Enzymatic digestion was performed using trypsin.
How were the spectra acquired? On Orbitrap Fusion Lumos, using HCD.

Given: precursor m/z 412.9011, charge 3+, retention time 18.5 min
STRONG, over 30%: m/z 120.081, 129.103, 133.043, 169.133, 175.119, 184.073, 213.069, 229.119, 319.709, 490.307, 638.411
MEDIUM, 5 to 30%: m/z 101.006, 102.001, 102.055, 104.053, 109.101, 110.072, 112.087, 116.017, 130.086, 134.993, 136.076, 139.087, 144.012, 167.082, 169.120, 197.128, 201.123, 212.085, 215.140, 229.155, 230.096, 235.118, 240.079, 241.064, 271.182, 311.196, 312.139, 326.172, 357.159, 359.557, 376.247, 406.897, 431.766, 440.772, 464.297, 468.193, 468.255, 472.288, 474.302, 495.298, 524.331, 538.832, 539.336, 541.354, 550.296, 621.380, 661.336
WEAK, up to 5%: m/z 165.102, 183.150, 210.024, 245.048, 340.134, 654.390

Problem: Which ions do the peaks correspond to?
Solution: [(175.119, "y(1) +R"), (541.354, "y(4) +PIR"), (271.182, "y(4)^2"), (638.411, "y(5) +P"), (319.709, "y(5)^2"), (376.247, "y(6)^2 +I"), (440.772, "y(7)^2 +E"), (490.307, "y(8)^2 +V"), (538.832, "y(9)^2 +P"), (359.557, "y(9)^3"), (357.159, "b(3) +C[+57.0215]PV"), (524.331, "y(4)-NH3"), (621.380, "y(5)-NH3"), (311.196, "y(5)-NH3^2"), (431.766, "y(7)-H2O^2"), (240.079, "b(2)-H2O"), (468.193, "b(4)-H2O"), (133.043, "a(1)"), (230.096, "a(2)"), (406.897, "precursor-H2O^3"), (169.133, "int(PV-CO)"), (197.128, "int(PV)"), (201.123, "int(VE-CO)"), (229.119, "int(VE)"), (326.172, "int(PVE)"), (464.297, "int(PPIR)"), (102.055, "Imm-E"), (112.087, "Imm-R-NH3"), (539.336, "y(9)^2+i")]

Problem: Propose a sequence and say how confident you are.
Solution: C[+57.0215]PVEIPPIRR
P(correct): 0.99